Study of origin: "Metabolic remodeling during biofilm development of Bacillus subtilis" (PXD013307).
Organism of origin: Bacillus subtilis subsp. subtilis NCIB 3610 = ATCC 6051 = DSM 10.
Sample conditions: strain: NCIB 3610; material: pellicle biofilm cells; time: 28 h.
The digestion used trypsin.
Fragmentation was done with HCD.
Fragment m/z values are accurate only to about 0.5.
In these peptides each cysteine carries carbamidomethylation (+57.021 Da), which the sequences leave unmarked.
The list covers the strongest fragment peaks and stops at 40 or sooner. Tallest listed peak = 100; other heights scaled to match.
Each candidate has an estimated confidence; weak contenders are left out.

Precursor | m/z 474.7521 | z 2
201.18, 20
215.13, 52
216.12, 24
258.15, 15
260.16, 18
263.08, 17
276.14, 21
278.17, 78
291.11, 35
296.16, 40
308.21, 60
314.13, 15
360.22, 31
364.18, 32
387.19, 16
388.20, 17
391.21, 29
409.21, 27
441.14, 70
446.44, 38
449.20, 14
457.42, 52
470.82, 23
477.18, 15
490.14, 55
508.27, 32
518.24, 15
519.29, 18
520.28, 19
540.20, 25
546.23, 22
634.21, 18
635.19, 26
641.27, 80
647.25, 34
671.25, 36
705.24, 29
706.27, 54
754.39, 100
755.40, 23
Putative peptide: GHITVYMK (0.99)
Chemical formula: C43H69N11O11S
Calculated monoisotopic mass: 947.4899 Da
Matched intensity: 46%
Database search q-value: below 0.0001
Source protein: S-(2-succino)cysteine N-acetyltransferase (scmL, P54951)
Precursor neutral mass: 947.490 Da
Peak annotations: 260.16 [y2-H2O] | 278.17 [y2] | 308.21 [b3] | 391.21 [b4-H2O] | 409.21 [b4] | 441.14 [y3] | 446.44 [y7++] | 508.27 [b5] | 540.20 [y4] | 641.27 [y5] | 671.25 [b6] | 754.39 [y6] | 755.40 [y6 isotope]